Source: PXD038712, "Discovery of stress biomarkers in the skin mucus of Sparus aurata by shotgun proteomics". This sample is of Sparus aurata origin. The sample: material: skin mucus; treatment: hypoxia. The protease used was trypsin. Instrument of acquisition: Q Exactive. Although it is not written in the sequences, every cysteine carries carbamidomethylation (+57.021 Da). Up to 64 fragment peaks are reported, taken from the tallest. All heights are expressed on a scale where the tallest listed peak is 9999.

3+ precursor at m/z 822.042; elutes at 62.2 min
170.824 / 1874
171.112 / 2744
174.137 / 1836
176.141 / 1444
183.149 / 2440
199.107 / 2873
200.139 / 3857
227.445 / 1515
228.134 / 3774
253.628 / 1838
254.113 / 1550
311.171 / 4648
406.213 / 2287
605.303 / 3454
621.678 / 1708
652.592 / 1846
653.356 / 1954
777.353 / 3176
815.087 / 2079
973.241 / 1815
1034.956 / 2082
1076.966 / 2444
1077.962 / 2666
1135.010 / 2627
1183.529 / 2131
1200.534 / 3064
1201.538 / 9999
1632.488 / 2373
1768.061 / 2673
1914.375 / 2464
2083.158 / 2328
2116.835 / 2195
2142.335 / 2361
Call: TPLSYSCETRSEYIGDGAACVK
Confidence in the match: 60%
Other candidates: other 40%
Peak identities:
y(3) 406.213
y(6) 605.303
y(8) 777.353
y(19)++ 1076.966
b(2) 199.107
a(2) 171.112